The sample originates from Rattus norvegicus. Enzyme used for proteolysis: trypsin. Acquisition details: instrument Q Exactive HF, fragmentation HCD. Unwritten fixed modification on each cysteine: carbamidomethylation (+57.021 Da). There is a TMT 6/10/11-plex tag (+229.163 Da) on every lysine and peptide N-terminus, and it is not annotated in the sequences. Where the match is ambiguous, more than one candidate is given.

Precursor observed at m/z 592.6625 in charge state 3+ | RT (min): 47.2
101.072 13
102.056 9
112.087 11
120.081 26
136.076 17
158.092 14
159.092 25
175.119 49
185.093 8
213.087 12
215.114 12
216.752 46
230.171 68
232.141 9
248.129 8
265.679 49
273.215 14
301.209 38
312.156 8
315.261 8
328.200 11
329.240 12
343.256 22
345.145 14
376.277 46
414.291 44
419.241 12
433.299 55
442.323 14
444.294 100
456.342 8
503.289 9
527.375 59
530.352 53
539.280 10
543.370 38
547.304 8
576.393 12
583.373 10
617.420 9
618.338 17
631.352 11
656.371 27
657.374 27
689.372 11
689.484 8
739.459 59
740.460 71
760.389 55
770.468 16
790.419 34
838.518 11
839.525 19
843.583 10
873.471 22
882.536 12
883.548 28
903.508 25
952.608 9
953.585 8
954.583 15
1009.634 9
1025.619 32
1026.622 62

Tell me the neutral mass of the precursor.
1774.966 Da [(m/z − 1.00728) × 3].

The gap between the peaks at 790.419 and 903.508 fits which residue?
The match is leucine or isoleucine (L/I): gap 113.089, residue mass 113.084.

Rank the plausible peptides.
1. ICQEIITAAQPFR (confidence 0.99)

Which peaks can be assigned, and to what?
immonium Q at 101.072 | immonium E at 102.056 | immonium R-NH3 at 112.087 | immonium F at 120.081 | y1-NH3 at 158.092 | y1 at 175.119 | whole tag at 230.171 | a1 at 315.261 | b1 at 343.256 | y3 at 419.241 | b2 at 503.289 | y4 at 547.304 | y5 at 618.338 | b3 at 631.352 | y6 at 689.372 | b4 at 760.389 | y7 at 790.419 | b5 at 873.471 | y8 at 903.508

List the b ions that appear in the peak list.
b1, b2, b3, b4 and b5.

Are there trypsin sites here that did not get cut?
Missed cleavages: none.